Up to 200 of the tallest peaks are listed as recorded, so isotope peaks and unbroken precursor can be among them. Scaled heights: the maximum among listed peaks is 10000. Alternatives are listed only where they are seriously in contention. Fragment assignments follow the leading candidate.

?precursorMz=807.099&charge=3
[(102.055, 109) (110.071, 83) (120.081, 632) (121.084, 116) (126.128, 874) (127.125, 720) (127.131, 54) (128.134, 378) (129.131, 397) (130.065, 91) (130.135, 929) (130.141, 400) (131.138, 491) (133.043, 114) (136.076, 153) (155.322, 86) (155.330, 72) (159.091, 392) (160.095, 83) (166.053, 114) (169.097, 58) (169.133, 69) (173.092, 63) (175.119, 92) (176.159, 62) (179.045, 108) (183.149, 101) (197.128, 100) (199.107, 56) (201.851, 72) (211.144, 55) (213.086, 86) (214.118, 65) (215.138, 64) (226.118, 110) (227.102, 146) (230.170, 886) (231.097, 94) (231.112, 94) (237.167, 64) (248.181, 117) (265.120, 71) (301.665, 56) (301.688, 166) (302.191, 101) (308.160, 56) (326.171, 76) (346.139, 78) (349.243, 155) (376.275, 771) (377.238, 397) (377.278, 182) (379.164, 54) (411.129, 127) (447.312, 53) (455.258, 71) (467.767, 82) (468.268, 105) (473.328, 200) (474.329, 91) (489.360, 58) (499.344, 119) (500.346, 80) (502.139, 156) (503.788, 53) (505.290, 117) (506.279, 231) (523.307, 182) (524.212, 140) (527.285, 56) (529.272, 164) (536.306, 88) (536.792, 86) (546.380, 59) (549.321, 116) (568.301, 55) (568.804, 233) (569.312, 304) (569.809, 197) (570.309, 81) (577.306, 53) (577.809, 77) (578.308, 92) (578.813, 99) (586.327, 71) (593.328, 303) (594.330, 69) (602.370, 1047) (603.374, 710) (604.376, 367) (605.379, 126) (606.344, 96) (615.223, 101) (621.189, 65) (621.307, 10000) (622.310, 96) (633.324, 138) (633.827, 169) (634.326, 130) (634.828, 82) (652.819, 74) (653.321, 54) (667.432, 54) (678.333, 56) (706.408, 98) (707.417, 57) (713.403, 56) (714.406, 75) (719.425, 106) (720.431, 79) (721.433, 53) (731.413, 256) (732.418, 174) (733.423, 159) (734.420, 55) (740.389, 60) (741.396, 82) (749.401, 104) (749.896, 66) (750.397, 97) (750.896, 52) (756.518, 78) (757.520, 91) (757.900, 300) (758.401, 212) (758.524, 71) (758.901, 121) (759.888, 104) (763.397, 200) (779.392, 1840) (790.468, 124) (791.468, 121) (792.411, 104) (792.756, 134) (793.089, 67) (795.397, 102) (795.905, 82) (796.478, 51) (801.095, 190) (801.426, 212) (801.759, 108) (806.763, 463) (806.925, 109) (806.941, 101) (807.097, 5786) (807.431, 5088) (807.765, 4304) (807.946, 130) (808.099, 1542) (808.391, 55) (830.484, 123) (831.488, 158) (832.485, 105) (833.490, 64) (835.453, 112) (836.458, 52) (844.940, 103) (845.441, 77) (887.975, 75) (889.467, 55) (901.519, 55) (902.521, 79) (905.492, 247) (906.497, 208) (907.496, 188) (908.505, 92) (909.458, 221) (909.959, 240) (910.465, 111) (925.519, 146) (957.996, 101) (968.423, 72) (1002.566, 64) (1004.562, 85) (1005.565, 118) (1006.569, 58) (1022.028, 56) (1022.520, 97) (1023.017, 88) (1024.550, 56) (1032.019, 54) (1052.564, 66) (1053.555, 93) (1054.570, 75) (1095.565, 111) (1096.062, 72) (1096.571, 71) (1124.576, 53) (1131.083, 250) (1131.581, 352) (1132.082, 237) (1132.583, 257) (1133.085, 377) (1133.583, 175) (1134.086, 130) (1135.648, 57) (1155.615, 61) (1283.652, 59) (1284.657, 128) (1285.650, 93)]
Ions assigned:
102.06,immonium E
120.08,immonium F
121.08,immonium F isotope
126.13,tag reporter
127.13,tag reporter
127.13,tag reporter
128.13,tag reporter
129.13,tag reporter
130.14,tag reporter
130.14,tag reporter
131.14,tag reporter
230.17,tag ion
301.69,y3 2+
302.19,y3 2+ isotope
308.16,internal-VEP-H2O
326.17,internal-VEP
349.24,a1
376.28,y1
377.24,b1
377.28,y1 isotope
549.32,y8-H2O 2+
602.37,y3
603.37,y3 isotope
604.38,y3 2nd isotope
605.38,y3 3rd isotope
606.34,b3
713.40,y4-H2O
719.43,b4
720.43,b4 isotope
721.43,b4 2nd isotope
731.41,y4
732.42,y4 isotope
733.42,y4 2nd isotope
734.42,y4 3rd isotope
757.90,y11 2+
758.40,y11 2+ isotope
758.90,y11 2+ 2nd isotope
790.47,b5
791.47,b5 isotope
801.10,parent-H2O 3+
801.43,parent-H2O 3+ isotope
801.76,parent-H2O 3+ 2nd isotope
807.10,parent 3+
807.43,parent 3+ isotope
807.77,parent 3+ 2nd isotope
808.10,parent 3+ 3rd isotope
830.48,y5
901.52,y6
905.49,b6
906.50,b6 isotope
907.50,b6 2nd isotope
908.51,b6 3rd isotope
958.00,y15 2+
1002.57,y7
1022.03,y16 2+
1052.56,b7
Possible identities:
#1 [+229.1629]-FQTLADFTEITAVEPEK[+229.1629] with a sodium ion in place of a proton (+21.982 Da); the site is not settled [very likely]
Protein match: Large ribosomal subunit protein uL2 (rplB, A0A6P1ZCN1)

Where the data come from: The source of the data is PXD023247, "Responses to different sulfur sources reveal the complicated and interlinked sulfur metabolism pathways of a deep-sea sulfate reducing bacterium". Source species: Oceanidesulfovibrio marinus. Digested with trypsin. Acquisition: HCD on Q Exactive Plus.